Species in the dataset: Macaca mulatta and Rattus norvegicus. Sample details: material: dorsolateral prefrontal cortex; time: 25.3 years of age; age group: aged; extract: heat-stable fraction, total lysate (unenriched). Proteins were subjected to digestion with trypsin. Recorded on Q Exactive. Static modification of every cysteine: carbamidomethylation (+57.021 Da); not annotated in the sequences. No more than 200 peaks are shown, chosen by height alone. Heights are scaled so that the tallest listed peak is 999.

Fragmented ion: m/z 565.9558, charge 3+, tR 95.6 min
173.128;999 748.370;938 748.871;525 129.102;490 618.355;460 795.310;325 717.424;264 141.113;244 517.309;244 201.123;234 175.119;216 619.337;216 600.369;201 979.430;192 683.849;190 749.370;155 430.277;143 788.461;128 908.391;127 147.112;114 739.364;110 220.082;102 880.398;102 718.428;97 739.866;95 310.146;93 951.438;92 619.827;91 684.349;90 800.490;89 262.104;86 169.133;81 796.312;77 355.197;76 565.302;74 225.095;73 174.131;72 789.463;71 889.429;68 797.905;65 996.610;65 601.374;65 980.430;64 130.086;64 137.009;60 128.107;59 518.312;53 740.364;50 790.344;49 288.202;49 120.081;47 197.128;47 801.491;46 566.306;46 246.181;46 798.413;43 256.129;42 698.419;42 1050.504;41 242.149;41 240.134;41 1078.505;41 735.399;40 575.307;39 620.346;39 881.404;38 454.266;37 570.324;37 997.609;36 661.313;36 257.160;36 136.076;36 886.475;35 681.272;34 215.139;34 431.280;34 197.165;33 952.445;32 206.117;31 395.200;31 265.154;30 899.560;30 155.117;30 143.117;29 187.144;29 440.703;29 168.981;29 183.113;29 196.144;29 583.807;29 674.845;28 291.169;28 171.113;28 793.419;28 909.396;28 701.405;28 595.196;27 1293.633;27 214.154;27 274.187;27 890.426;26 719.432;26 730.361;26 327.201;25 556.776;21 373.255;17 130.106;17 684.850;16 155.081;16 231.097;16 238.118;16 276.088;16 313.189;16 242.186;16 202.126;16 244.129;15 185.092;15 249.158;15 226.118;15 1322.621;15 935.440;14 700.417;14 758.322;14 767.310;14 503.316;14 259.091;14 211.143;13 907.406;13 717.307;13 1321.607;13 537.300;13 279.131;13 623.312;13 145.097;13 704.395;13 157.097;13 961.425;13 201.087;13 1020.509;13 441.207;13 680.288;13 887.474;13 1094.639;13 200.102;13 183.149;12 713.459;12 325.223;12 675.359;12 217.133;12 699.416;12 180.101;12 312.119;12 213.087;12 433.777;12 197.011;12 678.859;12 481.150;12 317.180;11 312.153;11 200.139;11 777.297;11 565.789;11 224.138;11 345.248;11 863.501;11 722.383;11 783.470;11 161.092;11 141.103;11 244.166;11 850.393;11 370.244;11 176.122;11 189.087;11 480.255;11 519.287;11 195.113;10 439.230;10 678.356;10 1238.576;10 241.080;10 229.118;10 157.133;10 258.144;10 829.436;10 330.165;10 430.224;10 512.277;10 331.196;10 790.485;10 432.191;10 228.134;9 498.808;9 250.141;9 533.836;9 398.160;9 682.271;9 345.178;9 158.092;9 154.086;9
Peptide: TVEEAENIAVTSGVVR, carrying a sodium ion in place of a proton (+21.982 Da) at an undetermined site (fairly high, 90%)
Measured neutral mass: 1694.846 Da
Matched peaks: internal GV-CO at 129.102; internal GV-CO M+1 at 130.106; internal AV-CO at 143.117; internal GV at 157.097; y1-NH3 at 158.092; internal TS-CO at 161.092; internal AV at 171.113; a2 at 173.128; a2 M+1 at 174.131; y1 at 175.119; y1 M+1 at 176.122; b2-H2O at 183.113; internal TS at 189.087; internal NI-CO at 200.139; internal EA at 201.087; b2 at 201.123; b2 M+1 at 202.126; internal SGV-H2O at 226.118; internal NI at 228.134; internal VE at 229.118; internal EE-CO at 231.097; internal EE-H2O at 241.080; internal SGV at 244.129; y2-NH3 at 257.160; internal EE at 259.091; y2 at 274.187; b3-H2O at 312.153; b3 at 330.165; internal VTSG at 345.178; y3 at 373.255; y4 at 430.277; y4 M+1 at 431.280; internal EEAE[Cation:Na] at 481.150; y5 at 517.309; y5 M+1 at 518.312; y11 2+ at 583.807; y6 at 618.355; y13-H2O 2+ at 674.845; b6 at 681.272; b6 M+1 at 682.271; y13 2+ at 683.849; y13 2+ M+1 at 684.349; y13 2+ M+2 at 684.850; y7 at 717.424; y7 M+1 at 718.428; y7 M+2 at 719.432; y14-H2O 2+ at 739.364; y14-H2O 2+ M+1 at 739.866; y14-H2O 2+ M+2 at 740.364; y14 2+ at 748.370; y14 2+ M+1 at 748.871; y14 2+ M+2 at 749.370; b7-H2O at 777.297; y8 at 788.461; y8 M+1 at 789.463; b7 at 795.310; b7 M+1 at 796.312; y15 2+ at 797.905; y15 2+ M+1 at 798.413; a8 at 880.398; a8 M+1 at 881.404; b8 at 908.391; b8 M+1 at 909.396; a9 at 951.438; a9 M+1 at 952.445; b9-H2O at 961.425; b9 at 979.430; b9 M+1 at 980.430; a10 at 1050.504; b10 at 1078.505